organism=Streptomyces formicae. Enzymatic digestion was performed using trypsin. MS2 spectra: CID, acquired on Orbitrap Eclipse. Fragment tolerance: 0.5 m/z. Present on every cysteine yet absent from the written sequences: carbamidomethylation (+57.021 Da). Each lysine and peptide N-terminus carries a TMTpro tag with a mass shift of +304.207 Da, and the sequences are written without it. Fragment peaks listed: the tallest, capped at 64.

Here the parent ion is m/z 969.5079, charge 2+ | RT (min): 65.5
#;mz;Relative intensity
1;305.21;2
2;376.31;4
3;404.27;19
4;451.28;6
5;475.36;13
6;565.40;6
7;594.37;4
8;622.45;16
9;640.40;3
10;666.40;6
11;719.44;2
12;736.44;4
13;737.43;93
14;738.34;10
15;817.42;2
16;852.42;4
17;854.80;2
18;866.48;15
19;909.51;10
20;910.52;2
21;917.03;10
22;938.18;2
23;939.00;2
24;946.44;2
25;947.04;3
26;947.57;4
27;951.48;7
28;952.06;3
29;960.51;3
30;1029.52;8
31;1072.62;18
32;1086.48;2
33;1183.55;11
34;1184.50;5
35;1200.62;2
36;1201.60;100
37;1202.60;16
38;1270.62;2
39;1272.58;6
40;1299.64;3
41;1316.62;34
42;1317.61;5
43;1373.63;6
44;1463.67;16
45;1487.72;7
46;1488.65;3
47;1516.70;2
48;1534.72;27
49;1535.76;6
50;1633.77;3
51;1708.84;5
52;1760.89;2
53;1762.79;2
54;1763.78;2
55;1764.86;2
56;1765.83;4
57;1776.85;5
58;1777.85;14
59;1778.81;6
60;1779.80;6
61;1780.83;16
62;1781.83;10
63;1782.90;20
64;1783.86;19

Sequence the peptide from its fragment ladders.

The precursor, m/z 969.5079 with charge state 2+, has neutral mass 1937.001 Da.

Reading the y ions from the C-terminus, with water plus a proton (19.018) as the start:
y1 451.28: +432.26 = K(+304.21)
y2 565.40: +114.12 = N
y3 666.40: +101.00 = T
y 852.42: +186.02 = possibly W, or A + D, or E + G, or S + V
y 909.51: +57.09 = G
y 1072.62: +163.11 = Y
y 1201.60: +128.98 = E
y 1316.62: +115.02 = D
y 1463.67: +147.05 = F
y 1534.72: +71.05 = A
Mass difference, last y ion to MH+: 403.29 = V with the terminal +304.21

b series, N-terminal residue first, counted from a proton (1.007):
b1 404.27: +403.26 = V with the terminal +304.21
b2 475.36: +71.09 = A
b3 622.45: +147.09 = F
b5 866.48: +244.03 = possibly D + E, or F + P, or L/I + M, or M(+15.99) + P
b6 1029.52: +163.04 = Y
b7 1086.48: +56.96 = G
b 1272.58: +186.10 = possibly W, or A + D, or E + G, or S + V
b 1373.63: +101.05 = T
b 1487.72: +114.09 = N
End of the b ladder to MH+ - H2O: 432.28 = K(+304.21)

The steps fix VAFDEYG(186.10 Da)TNK, where a mass stands for residues that they leave open.

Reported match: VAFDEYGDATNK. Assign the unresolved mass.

Gap 186.10 -> DA (186.064)
The whole peptide comes to 1937.003 Da, against 1937.001 measured.

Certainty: confident
Labelled peaks: 451.28 (y1), 565.40 (y2), 666.40 (y3), 852.42 (y5), 909.51 (y6), 1072.62 (y7), 1201.60 (y8), 1316.62 (y9), 1463.67 (y10), 1534.72 (y11), 404.27 (b1), 475.36 (b2), 622.45 (b3), 866.48 (b5), 1029.52 (b6), 1086.48 (b7), 1272.58 (b9), 1373.63 (b10), 1487.72 (b11), 1299.64 (y9-NH3), 1516.70 (y11-H2O), 376.31 (a1), 594.37 (a3), 737.43 (y4 or b4), 1183.55 (b8-H2O or y8-H2O), 960.51 (parent-H2O 2+), 910.52 (y6 isotope), 1202.60 (y8 isotope), 1317.61 (y9 isotope), 1488.65 (b11 isotope), 1535.76 (y11 isotope)